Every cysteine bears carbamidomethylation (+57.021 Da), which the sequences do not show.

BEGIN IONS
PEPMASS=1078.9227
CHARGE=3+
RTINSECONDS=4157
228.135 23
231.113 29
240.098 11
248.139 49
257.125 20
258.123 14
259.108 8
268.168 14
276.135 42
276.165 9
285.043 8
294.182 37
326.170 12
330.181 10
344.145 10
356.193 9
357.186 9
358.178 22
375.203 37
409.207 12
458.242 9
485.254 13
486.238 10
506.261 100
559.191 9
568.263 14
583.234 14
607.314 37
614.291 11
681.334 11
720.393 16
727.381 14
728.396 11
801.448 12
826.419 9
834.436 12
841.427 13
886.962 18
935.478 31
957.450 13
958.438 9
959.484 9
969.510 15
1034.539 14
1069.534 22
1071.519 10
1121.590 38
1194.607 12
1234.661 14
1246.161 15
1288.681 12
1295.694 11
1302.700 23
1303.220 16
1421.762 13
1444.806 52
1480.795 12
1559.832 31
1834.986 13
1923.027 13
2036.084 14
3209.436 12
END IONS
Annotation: 294.18 (y2+), 409.21 (y3+), 506.26 (y4+), 607.31 (y5+), 720.39 (y6+), 834.44 (y7+), 935.48 (y8+), 1034.54 (y9+), 1121.59 (y10+), 1234.66 (y11+), 1444.81 (y13+), 1559.83 (y14+), 1834.99 (y16+), 1246.16 (y22++), 1302.70 (y23++), 276.14 (b2+), 375.20 (b3+), 1421.76 (y25-H2O++), 258.12 (b2-H2O+), 259.11 (b2-NH3+), 357.19 (b3-H2O+), 358.18 (b3-NH3+), 485.25 (b4-H2O+), 486.24 (b4-NH3+), 614.29 (b5-NH3+), 727.38 (b6-NH3+), 841.43 (b7-H2O+), 957.45 (b8-NH3+), 1069.53 (b9-H2O+), 1295.69 (b11-H2O+), 886.96 (b15-H2O++), 248.14 (a2+), 228.14 (internal-VQ), 257.13 (internal-QQ), 326.17 (internal-DPI), 344.15 (internal-LDD), 356.19 (internal-VQQ)
Rank 1: QFVQQLDDILLSFKDPILSVTNITPDFK
Match confidence: confident
Molecular formula: C150H236N34O45 | Monoisotopic mass: 3233.7224 Da | Precursor error: +7.4 ppm | Explained intensity: 73% | Order not shown by the fragments: Q1-F2, D7-S12, F13-K14, P16-I17, F27-K28

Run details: Experimental condition: material: dried whole insect powder. Enzyme used for proteolysis: trypsin. The mass spectrometer used for acquisition was Q Exactive HF.